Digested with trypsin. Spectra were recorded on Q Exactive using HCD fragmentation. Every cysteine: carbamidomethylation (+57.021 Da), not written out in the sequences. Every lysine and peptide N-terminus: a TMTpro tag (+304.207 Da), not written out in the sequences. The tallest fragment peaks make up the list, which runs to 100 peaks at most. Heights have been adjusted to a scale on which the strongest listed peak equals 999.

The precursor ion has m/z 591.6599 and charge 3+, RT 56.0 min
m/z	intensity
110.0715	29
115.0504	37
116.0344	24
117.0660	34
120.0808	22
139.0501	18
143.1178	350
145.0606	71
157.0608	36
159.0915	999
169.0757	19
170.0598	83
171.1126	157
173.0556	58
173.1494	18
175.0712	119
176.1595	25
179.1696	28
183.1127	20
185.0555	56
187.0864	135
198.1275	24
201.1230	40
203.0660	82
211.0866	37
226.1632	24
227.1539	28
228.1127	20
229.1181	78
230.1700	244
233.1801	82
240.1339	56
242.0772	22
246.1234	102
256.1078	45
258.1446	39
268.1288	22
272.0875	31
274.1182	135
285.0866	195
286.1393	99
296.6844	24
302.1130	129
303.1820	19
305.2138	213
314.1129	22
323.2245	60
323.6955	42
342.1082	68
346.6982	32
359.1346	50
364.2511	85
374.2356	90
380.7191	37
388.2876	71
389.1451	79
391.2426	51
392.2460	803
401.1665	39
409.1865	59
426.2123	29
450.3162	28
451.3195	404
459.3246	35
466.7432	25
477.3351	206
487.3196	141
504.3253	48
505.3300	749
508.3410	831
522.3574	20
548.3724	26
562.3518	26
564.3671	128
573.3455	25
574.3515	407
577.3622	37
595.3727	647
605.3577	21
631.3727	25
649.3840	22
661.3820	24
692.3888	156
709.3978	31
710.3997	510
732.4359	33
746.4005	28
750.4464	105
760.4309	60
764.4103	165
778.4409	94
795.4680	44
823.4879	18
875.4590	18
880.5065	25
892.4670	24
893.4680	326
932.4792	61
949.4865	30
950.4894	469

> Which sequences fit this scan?
SISWDGLDSGK, probability 99%

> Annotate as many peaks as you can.
117.0660 → internal SG-CO
143.1178 → internal GL-CO
145.0606 → internal SG
159.0915 → imm W
171.1126 → internal GL
173.0556 → internal DG
175.0712 → internal DS-CO
183.1127 → internal IS-H2O
185.0555 → internal DS-H2O
201.1230 → internal IS
203.0660 → internal DS
226.1632 → y1++
229.1181 → internal LD
246.1234 → internal SW-CO
256.1078 → internal SW-H2O
274.1182 → internal SW
286.1393 → internal DGL
302.1130 → internal WD
305.2138 → whole tag
346.6982 → y4-H2O++
359.1346 → internal WDG
364.2511 → a1+
389.1451 → internal SWD
392.2460 → b1+
401.1665 → internal DGLD
451.3195 → y1+
477.3351 → a2+
487.3196 → b2-H2O+
505.3300 → b2+
508.3410 → y2+
564.3671 → a3+
574.3515 → b3-H2O+
577.3622 → y3-H2O+
595.3727 → y3+
692.3888 → y4-H2O+
710.3997 → y4+
750.4464 → a4+
760.4309 → b4-H2O+
778.4409 → b4+
823.4879 → y5+
875.4590 → b5-H2O+
880.5065 → y6+
893.4680 → b5+
932.4792 → b6-H2O+
950.4894 → b6+

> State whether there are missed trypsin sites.
None.

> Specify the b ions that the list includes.
b1, b2, b4, b5 and b6.